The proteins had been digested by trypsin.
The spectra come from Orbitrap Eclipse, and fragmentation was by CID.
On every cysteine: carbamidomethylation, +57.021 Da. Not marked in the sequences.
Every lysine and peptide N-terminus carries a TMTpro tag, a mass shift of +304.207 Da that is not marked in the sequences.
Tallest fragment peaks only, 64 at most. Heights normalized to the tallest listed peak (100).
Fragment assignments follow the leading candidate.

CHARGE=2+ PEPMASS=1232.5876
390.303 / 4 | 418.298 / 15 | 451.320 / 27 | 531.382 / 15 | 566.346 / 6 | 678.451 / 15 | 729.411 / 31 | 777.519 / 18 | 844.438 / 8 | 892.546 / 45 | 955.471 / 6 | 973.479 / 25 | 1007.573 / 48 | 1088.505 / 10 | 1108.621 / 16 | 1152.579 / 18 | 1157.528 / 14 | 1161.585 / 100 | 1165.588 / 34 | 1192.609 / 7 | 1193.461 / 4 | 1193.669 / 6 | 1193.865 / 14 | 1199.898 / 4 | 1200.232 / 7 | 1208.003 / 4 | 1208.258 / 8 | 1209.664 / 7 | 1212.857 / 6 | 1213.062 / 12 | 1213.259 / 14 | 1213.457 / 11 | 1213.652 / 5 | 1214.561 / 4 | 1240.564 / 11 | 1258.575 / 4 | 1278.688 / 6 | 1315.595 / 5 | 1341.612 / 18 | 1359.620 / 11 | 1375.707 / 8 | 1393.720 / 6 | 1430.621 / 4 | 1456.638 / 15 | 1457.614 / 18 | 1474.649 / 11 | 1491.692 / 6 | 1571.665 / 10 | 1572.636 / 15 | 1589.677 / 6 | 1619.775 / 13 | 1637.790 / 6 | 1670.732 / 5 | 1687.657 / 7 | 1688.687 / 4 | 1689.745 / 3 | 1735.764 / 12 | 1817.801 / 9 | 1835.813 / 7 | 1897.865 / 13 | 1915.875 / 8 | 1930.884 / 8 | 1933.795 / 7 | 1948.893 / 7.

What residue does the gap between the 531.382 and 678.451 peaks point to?
Delta = 147.069; match: phenylalanine (F) (residue mass 147.068).

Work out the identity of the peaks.
390.303 a1 | 418.298 b1 | 451.320 y1 | 531.382 b2 | 566.346 y2 | 678.451 b3 | 729.411 y3 | 777.519 b4 | 844.438 y4 | 892.546 b5 | 955.471 y5-H2O | 973.479 y5 | 1007.573 b6 | 1088.505 y6 | 1108.621 b7 | 1157.528 y7-H3PO4 | 1209.664 b8 | 1258.575 y8-H3PO4 | 1278.688 b9-H3PO4 | 1359.620 y9-H3PO4 | 1393.720 b10-H3PO4 | 1474.649 y10-H3PO4 | 1491.692 b10 | 1572.636 y10 | 1589.677 y11-H3PO4 | 1637.790 b12-H3PO4 | 1687.657 y11 | 1735.764 b12 | 1835.813 y13-H3PO4 | 1915.875 b14-H3PO4 | 1933.795 y13 | 1948.893 y14-H3PO4

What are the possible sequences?
IIFVDDTTS[Phospho]DEDYDK (almost certain)

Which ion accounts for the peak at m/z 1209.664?
mz=1209.664; ion=b8; description=the first 8 residues (IIFVDDTT), charge 1+

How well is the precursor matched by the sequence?
The theoretical value, m/z 1232.5868, yields a relative error of +0.6 ppm.

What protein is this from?
CTP synthase (PF3D7_1410200, Q8ILZ3), residues 401 to 415.

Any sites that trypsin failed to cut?
It has none.